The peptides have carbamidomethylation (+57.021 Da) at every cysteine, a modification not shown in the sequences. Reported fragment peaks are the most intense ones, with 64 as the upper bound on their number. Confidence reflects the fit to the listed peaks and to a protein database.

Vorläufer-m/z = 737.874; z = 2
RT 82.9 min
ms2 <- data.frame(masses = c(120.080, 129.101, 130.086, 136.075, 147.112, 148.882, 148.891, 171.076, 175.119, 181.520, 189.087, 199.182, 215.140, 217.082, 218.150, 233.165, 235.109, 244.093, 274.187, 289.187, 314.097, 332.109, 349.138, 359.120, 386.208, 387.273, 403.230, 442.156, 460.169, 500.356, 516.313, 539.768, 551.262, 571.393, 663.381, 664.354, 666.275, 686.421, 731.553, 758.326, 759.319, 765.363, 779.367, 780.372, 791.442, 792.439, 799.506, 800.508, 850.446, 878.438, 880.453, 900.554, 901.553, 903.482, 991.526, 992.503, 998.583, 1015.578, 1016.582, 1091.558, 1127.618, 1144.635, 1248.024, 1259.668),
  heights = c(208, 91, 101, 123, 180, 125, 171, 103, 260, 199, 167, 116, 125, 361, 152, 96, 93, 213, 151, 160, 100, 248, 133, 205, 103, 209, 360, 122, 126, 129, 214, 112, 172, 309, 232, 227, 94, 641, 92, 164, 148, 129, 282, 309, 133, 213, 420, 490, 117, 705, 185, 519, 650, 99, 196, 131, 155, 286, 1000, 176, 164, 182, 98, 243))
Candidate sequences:
1. TDDQDTLDALLVR	confident
Modified residues: none; Elemental formula: C61H103N17O25; Calculated mass: 1473.7311 Da; Backbone bonds with an ion: 11 of 12; Order not shown by the fragments: T1-D2
Peaks accounted for: y1 +R = 175.12 | y2 +V = 274.19 | y3 +L = 387.27 | y4 +L = 500.36 | y5 +A = 571.39 | y6 +D = 686.42 | y7 +L = 799.51 | y8 +T = 900.55 | y9 +D = 1015.58 | b2 +TD = 217.08 | b3 +D = 332.11 | b4 +Q = 460.17 | b3-H2O = 314.10 | b4-H2O = 442.16 | a2 = 189.09 | internal DDQ = 359.12

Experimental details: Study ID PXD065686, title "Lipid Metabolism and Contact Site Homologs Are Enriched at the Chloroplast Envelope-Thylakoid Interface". The sample was taken from Lathyrus oleraceus. Experimental condition: material: chloroplast membrane fraction; extract: sucrose gradient membrane fraction, in-gel tryptic digest. Digest: trypsin. Mass spectrometer: Orbitrap Eclipse.